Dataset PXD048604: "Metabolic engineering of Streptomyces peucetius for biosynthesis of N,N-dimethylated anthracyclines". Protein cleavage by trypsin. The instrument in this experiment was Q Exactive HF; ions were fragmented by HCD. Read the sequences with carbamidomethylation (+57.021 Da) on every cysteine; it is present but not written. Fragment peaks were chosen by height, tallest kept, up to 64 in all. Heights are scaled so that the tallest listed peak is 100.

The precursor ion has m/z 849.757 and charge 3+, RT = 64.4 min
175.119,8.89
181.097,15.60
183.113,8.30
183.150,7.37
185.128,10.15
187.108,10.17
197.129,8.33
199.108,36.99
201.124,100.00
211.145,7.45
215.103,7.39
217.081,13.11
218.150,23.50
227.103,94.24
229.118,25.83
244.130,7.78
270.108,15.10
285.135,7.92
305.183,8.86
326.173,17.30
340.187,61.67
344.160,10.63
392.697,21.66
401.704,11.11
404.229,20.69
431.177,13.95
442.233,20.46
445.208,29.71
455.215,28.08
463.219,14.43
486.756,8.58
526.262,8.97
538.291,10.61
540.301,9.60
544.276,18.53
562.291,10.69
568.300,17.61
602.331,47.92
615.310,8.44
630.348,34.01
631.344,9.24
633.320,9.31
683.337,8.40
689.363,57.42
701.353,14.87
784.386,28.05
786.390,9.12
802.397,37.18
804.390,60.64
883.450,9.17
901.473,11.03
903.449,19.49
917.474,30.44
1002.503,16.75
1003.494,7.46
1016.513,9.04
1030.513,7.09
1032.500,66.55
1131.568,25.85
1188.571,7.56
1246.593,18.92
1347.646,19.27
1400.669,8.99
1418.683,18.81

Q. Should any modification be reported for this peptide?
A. No, none.

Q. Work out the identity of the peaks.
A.
PT-H2O internal 181.097
LP-CO internal 183.150
DV-CO internal 187.108
PT internal 199.108
a2 201.124
LP internal 211.145
DV internal 215.103
TD internal 217.081
y2 218.150
PE internal 227.103
b2 229.118
b3 326.173
LPE internal 340.187
y3 404.229
TDVD internal 431.177
b4 455.215
PTYT internal 463.219
PELPT internal 538.291
a5 540.301
PTYTV internal 562.291
b5 568.300
y5 602.331
y6 689.363
PELPTY internal 701.353
y7 804.390
y8 917.474
b9 1030.513
y9 1032.500
y10 1131.568
y11 1246.593
y12 1347.646
y13-H2O 1400.669
y13 1418.683

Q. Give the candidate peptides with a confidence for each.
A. DLPELPTYTVATDVDIDSPTWAK (99%)

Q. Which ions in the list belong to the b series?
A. b2, b3, b4, b5 and b9.

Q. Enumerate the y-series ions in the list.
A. y2, y3, y5, y6, y7, y8, y9, y10, y11, y12 and y13.

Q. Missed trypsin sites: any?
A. Missed cleavages: none.